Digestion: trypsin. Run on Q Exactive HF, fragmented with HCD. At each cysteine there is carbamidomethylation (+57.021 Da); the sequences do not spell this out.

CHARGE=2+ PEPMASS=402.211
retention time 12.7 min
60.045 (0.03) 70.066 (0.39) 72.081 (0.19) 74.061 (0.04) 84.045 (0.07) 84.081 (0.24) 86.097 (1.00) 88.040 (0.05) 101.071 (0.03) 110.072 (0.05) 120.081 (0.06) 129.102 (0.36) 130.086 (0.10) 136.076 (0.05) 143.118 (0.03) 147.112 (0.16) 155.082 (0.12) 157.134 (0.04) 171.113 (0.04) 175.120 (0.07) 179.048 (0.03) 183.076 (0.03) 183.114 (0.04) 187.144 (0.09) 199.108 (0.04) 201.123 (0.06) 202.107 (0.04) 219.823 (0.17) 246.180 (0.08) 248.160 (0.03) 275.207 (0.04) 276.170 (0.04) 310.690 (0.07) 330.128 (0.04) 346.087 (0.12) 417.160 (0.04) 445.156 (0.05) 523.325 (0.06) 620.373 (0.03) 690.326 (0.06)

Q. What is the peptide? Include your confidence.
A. LDDDVVK
Certainty: 95%
Alternative assignments: none found

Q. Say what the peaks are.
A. imm(L/I) 86.097; y_1-H2O 129.102; imm(K-NH3) 84.081; imm(V) 72.081; y_1 147.112; internal DDD 346.087; y_1-NH3 130.086; y_2 246.180; y_6 690.326; a_2 201.123; imm(D) 88.040; internal DDDV 445.156; internal DDV 330.128

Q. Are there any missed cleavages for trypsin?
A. It has none.

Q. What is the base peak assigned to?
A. What appears at m/z 86.097 is imm(L/I), namely the immonium ion of leucine or isoleucine.

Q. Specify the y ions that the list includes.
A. y1, y2 and y6.